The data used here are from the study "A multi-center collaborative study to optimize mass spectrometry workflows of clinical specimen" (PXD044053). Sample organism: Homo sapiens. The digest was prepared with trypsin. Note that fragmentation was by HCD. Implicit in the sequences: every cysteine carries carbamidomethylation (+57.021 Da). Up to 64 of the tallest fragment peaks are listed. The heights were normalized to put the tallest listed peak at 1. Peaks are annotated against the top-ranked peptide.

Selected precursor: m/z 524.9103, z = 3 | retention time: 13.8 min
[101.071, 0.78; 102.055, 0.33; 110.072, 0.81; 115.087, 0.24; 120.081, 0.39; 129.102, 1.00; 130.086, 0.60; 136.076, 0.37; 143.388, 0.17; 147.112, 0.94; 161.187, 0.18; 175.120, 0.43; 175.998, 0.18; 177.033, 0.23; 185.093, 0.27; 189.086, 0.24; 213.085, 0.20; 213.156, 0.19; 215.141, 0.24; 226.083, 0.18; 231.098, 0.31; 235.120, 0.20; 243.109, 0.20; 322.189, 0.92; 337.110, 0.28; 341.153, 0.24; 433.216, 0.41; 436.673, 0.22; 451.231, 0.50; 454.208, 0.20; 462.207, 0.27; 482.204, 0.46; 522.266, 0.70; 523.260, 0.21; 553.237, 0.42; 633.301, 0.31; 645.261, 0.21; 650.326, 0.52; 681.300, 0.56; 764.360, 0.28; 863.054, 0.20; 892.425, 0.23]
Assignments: y2 at 322.189; immonium H at 110.072; immonium Q at 101.071; y4 at 522.266; b6 at 681.300; y5 at 650.326; y3 at 451.231; b4 at 482.204; y1 at 175.120; b5 at 553.237; y3-H2O at 433.216; immonium F at 120.081; immonium E at 102.055; y5-NH3 at 633.301; y6 at 764.360; b8^2 at 462.207; b6^2 at 341.153; a2 at 189.086; y7 at 892.425; a4 at 454.208; int. QN at 243.109
Leading candidate: SEHQAQQNQAEFR - 0.99
PTMs: none | Elemental formula: C64H97N23O24 | Cleavages seen: 9 of 12 | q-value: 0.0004 | Taxon: Homo sapiens | Precursor neutral mass: 1571.709 Da | Residues whose order the peaks leave open: S1-Q4